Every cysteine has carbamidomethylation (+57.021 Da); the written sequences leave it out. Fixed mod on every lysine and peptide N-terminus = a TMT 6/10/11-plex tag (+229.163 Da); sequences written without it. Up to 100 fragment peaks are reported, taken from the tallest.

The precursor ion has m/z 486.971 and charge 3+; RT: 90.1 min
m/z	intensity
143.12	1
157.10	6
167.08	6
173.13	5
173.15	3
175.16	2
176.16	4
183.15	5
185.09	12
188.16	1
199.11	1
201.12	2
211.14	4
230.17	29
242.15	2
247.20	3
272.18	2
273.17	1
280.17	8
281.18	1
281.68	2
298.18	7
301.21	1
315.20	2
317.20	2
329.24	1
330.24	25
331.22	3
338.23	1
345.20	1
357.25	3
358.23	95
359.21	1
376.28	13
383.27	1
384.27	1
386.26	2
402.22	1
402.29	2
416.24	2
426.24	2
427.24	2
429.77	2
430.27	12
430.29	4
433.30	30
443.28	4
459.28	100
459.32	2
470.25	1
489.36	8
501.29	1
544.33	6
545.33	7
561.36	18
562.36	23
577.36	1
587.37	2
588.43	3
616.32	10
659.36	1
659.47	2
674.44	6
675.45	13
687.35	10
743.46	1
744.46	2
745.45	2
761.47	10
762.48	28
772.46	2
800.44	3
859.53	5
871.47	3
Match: VGDDAIAVIK
Match probability: 0.90
Modifications: only the fixed ones
Matched intensity: 19%
Bond coverage: 9 of 9
From protein: TOBE domain protein (Dhaf_0872, B8FX49)
Location: 50-59
Residues whose order the peaks leave open: none
Peak assignments: tag ion 230.17 | y4^2 330.24 | y1 376.28 | b5 687.35 | b4 616.32 | y2 489.36 | y3 588.43 | b6 800.44 | b7 871.47 | y4 659.47 | b2 386.26 | b3 501.29 | a5 659.36 | b1 329.24

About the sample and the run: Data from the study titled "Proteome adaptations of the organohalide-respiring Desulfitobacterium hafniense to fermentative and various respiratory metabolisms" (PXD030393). Species: Desulfitobacterium hafniense DCB-2. The sample: strain: DCB-2; material: cells; extract: OFF-Gel peptide fraction; fraction: 01. The enzyme used for digestion was trypsin. Fragmentation was carried out by HCD, with Orbitrap Fusion Lumos as the instrument.